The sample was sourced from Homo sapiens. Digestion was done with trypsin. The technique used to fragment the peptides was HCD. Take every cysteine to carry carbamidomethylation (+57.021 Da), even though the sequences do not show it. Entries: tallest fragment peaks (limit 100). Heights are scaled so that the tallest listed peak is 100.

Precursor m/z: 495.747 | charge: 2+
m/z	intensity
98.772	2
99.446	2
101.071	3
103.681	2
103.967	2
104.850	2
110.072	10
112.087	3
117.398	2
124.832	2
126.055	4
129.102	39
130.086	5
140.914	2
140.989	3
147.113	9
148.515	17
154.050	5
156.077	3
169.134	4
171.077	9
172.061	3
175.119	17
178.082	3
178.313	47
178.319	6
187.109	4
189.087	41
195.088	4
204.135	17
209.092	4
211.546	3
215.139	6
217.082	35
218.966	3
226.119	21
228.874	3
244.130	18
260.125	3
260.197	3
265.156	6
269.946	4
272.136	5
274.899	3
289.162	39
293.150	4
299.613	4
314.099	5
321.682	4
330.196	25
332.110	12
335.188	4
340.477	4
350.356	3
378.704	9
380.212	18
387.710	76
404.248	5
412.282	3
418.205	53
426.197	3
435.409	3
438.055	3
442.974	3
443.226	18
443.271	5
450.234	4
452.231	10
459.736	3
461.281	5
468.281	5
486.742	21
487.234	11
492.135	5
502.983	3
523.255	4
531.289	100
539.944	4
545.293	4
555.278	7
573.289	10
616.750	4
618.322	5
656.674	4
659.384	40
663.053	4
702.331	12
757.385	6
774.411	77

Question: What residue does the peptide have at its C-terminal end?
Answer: Arginine (R).

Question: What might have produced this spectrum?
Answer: SEDKLENR (0.99)

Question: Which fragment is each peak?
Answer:
- imm R-NH3, 112.087
- y1, 175.119
- a2, 189.087
- b2, 217.082
- internal DK, 244.130
- y2-NH3, 272.136
- y2, 289.162
- b3-H2O, 314.099
- y5-NH3^2, 321.682
- y5^2, 330.196
- b3, 332.110
- y6-H2O^2, 378.704
- y6^2, 387.710
- y3, 418.205
- y7-H2O^2, 443.226
- y7^2, 452.231
- precursor-H2O^2, 486.742
- precursor-NH3^2, 487.234
- y4, 531.289
- a5, 545.293
- b5-H2O, 555.278
- b5, 573.289
- y5, 659.384
- b6, 702.331
- y6-NH3, 757.385
- y6, 774.411

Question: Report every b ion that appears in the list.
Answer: b2, b3, b5 and b6.

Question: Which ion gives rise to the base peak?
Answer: The peak at m/z 531.289 belongs to y4, i.e. the last 4 residues (LENR), charge 1+.

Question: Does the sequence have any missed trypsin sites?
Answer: Number missed: 1, directly after K4.

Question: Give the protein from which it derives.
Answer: Betaine--homocysteine S-methyltransferase 1 (BHMT, Q93088), residues 79 to 86.